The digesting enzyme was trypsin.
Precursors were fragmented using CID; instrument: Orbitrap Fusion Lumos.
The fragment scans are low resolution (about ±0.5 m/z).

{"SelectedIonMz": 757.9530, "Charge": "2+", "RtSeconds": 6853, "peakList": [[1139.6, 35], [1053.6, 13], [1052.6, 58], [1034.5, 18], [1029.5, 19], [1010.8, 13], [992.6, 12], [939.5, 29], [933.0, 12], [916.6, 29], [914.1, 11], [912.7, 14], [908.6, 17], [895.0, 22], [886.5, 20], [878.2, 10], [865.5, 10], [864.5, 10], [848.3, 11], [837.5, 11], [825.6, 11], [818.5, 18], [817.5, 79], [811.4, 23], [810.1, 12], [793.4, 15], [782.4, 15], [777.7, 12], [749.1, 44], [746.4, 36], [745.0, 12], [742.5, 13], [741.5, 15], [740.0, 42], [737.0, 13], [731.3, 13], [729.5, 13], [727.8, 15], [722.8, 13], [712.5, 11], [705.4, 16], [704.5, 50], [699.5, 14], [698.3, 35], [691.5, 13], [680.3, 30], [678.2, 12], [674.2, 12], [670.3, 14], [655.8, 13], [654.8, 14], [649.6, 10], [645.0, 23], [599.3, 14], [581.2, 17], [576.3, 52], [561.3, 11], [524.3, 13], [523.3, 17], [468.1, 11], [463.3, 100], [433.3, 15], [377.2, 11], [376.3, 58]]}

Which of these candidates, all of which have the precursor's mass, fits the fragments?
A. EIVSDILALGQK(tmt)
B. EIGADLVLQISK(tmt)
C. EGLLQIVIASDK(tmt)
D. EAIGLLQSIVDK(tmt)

B
For the b and y ions, the match counts are 5 for A, 13 for B, 4 for C and 2 for D.

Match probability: 99%
Peak identities:
- y1, 376.3
- y1 isotope, 377.2
- y2, 463.3
- b5-H2O, 468.1
- y3, 576.3
- b6-H2O, 581.2
- b6, 599.3
- b7-H2O, 680.3
- b7, 698.3
- b7 isotope, 699.5
- y4, 704.5
- y4 isotope, 705.4
- p-H2O²⁺, 749.1
- b8-H2O, 793.4
- b8, 811.4
- y5, 817.5
- y5 isotope, 818.5
- y6, 916.6
- b9, 939.5
- y7, 1029.5
- b10-H2O, 1034.5
- b10, 1052.6
- b10 isotope, 1053.6
- b11, 1139.6